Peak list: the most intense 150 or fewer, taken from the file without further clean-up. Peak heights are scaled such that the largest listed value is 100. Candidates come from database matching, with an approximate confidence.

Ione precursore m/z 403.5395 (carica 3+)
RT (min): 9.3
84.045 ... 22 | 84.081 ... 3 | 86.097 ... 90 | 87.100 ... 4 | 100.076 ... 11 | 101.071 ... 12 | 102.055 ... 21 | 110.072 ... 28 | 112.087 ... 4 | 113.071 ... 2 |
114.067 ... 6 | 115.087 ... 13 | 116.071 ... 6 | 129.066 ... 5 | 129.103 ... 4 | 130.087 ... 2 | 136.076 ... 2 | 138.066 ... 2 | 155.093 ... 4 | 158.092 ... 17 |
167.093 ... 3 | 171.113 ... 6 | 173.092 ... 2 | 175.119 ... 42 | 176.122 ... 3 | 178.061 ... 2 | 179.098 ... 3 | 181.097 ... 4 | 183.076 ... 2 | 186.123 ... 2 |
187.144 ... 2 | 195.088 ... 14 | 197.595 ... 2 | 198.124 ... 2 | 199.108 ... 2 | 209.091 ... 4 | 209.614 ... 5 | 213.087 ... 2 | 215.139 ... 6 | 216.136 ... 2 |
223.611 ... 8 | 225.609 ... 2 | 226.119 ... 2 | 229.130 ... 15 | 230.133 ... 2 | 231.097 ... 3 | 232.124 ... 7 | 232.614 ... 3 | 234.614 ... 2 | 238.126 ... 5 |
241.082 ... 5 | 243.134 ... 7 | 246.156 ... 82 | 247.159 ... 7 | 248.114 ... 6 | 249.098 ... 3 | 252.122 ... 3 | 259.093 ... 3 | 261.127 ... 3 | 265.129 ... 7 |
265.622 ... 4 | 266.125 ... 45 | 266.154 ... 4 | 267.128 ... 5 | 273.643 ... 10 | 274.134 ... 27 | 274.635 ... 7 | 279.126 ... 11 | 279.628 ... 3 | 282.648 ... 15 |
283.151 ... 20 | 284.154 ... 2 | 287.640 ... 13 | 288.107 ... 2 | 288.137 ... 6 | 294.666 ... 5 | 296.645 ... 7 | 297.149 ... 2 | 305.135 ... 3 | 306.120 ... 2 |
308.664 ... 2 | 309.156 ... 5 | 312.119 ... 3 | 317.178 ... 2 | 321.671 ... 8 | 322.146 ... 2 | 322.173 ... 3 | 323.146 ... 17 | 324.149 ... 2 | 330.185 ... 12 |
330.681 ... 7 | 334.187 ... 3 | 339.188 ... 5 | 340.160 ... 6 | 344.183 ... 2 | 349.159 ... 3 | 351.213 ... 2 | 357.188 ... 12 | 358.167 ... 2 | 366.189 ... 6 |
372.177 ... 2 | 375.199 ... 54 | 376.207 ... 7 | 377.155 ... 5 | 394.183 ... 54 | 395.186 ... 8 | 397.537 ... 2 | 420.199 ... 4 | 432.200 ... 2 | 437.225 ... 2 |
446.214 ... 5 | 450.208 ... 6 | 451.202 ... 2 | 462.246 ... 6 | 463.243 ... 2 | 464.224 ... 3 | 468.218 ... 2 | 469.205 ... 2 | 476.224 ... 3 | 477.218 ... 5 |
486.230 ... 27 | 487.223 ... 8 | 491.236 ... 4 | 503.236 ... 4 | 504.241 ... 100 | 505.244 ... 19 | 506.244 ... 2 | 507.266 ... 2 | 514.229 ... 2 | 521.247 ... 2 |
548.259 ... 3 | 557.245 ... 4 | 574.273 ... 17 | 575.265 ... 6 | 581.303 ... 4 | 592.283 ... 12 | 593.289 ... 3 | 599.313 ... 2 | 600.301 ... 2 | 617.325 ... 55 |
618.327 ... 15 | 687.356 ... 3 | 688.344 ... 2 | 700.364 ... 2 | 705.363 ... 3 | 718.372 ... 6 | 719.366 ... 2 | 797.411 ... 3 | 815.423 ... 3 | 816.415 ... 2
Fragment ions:
mz,ion
175.119,y(1) +R
246.156,y(2) +A
375.199,y(3) +E
504.241,y(4) +E
617.325,y(5) +L
718.372,y(6) +T
815.423,y(7) +P
129.066,b(2) +AG
266.125,b(3) +H
394.183,b(4) +Q
197.595,b(4)^2
491.236,b(5) +P
592.283,b(6) +T
296.645,b(6)^2
705.363,b(7) +L
158.092,y(1)-17
229.130,y(2)-17
357.188,y(3)-18
179.098,y(3)-18^2
486.230,y(4)-18
599.313,y(5)-18
600.301,y(5)-17
700.364,y(6)-18
797.411,y(7)-18
463.243,y(8)-18^2
248.114,b(3)-18
377.155,b(4)-17
574.273,b(6)-18
287.640,b(6)-18^2
687.356,b(7)-18
688.344,b(7)-17
344.183,b(7)-18^2
101.071,a(2)
238.126,a(3)
366.189,a(4)
397.537,precursor-18^3
167.093,internal GH-28
171.113,internal PT-28
181.097,internal PT-18
187.144,internal TL-28
195.088,internal GH
198.124,internal QP-28
199.108,internal PT
215.139,internal TL
226.119,internal QP
231.097,internal EE-28
241.082,internal EE-18
243.134,internal LE
259.093,internal EE
323.146,internal GHQ
372.177,internal LEE
420.199,internal GHQP
464.224,internal HQPT
84.045,imm. E-18
86.097,imm. L/I
102.055,imm. E
110.072,imm. H
112.087,imm. R-17
87.100,imm. L/I 13C
176.122,y(1) 13C
230.133,y(2)-17 13C
247.159,y(2) 13C
267.128,b(3) 13C
297.149,b(6)^2 13C
324.149,internal GHQ 13C
395.186,b(4) 13C
505.244,y(4) 13C
506.244,y(4) 13C2
593.289,b(6) 13C
618.327,y(5) 13C
Sequences that fit: {"AGHQPTLEEAR": "firm"}
Chemical formula: C50H81N17O18 | Precursor error: +1.8 ppm | Cleavages seen: 9 of 10 | Neutral mass: 1207.597 Da | Order taken from the database: A1-G2

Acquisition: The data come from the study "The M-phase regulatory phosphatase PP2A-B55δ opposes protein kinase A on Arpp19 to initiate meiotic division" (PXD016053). Origin (species): Xenopus laevis. Protein digestion was performed with trypsin. Measured on Q Exactive Plus.